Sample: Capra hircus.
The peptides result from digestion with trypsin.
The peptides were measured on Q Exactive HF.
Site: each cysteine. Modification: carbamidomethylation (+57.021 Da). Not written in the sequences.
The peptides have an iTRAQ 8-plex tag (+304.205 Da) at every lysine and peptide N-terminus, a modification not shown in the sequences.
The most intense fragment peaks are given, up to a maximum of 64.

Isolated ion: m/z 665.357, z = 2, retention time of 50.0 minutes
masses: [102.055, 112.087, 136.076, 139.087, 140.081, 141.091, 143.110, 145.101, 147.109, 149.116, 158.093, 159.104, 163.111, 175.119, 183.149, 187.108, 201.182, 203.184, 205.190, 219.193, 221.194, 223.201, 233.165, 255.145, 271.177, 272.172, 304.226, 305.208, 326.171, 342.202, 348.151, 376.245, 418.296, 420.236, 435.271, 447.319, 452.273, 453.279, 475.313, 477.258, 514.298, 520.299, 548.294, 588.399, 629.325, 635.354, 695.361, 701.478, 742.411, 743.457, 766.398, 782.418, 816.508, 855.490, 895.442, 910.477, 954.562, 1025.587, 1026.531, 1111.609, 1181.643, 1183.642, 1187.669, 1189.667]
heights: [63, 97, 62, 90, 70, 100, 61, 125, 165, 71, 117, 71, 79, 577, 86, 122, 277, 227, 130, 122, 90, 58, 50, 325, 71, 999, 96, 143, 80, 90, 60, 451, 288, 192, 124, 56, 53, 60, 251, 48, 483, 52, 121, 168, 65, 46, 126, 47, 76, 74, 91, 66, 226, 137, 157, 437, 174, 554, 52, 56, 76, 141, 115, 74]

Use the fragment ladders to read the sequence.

The 2+ precursor at m/z 665.357 corresponds to a neutral mass of 1328.699 Da.

The y ions, taken from the C-terminus, build up from water plus a proton (19.018):
y1 175.119: +156.101 = R
y3 435.271: +260.152 = perhaps F + L/I (order unknown)
y5 635.354: +200.083 = perhaps A + E (order unknown)
y6 782.418: +147.064 = F
y(n) 910.477: +128.059 = perhaps Q, or A + G (order unknown)
Final y -> MH+: 419.23 = D with the terminal +304.21

b ions in order from the N-terminus, measured from a proton (1.007):
b1 420.236: +419.229 = D with the terminal +304.21
b2 477.258: +57.022 = G
b3 548.294: +71.036 = A
b4 695.361: +147.067 = F
b5 766.398: +71.037 = A
b6 895.442: +129.044 = E
From the final b ion to the whole peptide (MH+ minus water): 416.25 = a gap of unknown composition

That gives DGAFAE<gap 260.152>R; these steps do not settle the rest.

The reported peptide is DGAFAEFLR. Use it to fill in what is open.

260.152: FL, 260.152 by calculation
The peptide's calculated mass is 1328.703 Da.

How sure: 99%
Fragment ions: 175.119 is y1; 910.477 is y8; 420.236 is b1; 895.442 is b6; 695.361 is b4; 435.271 is y3; 548.294 is b3; 158.093 is y1-NH3; 112.087 is immonium R-NH3; 766.398 is b5; 271.177 is y2-NH3; 782.418 is y6; 102.055 is immonium E; 520.299 is a3; 477.258 is b2; 635.354 is y5
Probable second peptide in the scan: AVLLDLEPR [z=2] - 272.172 is y2; 475.313 is b2; 514.298 is y4; 588.399 is b3; 629.325 is y5; 701.478 is b4; 742.411 is y6; 816.508 is b5; 855.490 is y7; 954.562 is y8